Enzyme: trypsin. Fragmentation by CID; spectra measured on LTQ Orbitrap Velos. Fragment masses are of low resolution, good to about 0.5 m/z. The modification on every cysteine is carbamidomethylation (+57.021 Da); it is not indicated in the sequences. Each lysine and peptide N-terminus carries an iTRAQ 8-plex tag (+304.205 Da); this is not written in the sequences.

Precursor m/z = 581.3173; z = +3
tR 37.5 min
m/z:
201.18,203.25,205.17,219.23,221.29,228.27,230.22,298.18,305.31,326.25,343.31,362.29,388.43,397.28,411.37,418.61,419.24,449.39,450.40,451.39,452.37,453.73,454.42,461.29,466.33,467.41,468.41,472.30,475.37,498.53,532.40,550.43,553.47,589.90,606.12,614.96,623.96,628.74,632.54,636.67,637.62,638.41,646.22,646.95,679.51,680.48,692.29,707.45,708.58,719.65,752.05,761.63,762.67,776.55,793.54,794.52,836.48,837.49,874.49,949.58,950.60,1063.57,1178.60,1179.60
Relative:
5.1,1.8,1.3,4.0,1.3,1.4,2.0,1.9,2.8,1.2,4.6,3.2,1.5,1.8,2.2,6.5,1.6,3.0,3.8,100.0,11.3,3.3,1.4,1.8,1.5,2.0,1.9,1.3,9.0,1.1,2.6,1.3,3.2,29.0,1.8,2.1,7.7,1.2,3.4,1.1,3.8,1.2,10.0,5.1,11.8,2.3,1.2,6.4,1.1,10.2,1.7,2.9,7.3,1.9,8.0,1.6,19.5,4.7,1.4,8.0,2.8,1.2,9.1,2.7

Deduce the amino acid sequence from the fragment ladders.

Converting the precursor at m/z 581.3173 (3+) to neutral mass gives 1740.930 Da.

y series read C-terminus first; origin at water plus a proton (19.018):
y1 451.39: +432.37 = K(+304.21)
y3 679.51: +228.12 = a gap (could be D + L/I, or E + V, or M + P, or N + N, in either order)
y4 793.54: +114.03 = N
Subtracting the last y ion from MH+: 948.40 = an unresolved gap

Start at 1.007 (a proton) and follow the b series from the N-terminus:
b1 362.29: +361.28 = G with the terminal +304.21
b2 449.39: +87.10 = S
b4 707.45: +258.06 = tentatively E + E
b5 836.48: +129.03 = E
b6 949.58: +113.10 = L/I
b7 1063.57: +113.99 = N
b8 1178.60: +115.03 = D
Mass difference, last b ion to MH+ minus H2O: 545.33 = a gap (could be K(+304.21) + L/I, in either order)

b 1178.60 plus y 451.39 differs from the neutral mass plus two protons by 112.95 = L/I

That gives GS[gap 258.06]ELNDLK; these steps do not settle the rest. L stands for leucine or isoleucine, which have the same mass.

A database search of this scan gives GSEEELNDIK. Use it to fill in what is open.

258.06 Da is EE, whose residues add up to 258.085.
Peptide mass: 1740.936 Da (calculated).

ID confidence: confident, 99%
Ions assigned: 362.29: b1 | 449.39: b2 | 451.39: y1 | 452.37: y1 isotope | 453.73: y5(2+) | 475.37: b6(2+) | 532.40: b7(2+) | 589.90: b8(2+) | 646.22: b9(2+) | 679.51: y3 | 680.48: y3 isotope | 707.45: b4 | 708.58: b4 isotope | 793.54: y4 | 794.52: y4 isotope | 836.48: b5 | 837.49: b5 isotope | 949.58: b6 | 950.60: b6 isotope | 1063.57: b7 | 1178.60: b8 | 1179.60: b8 isotope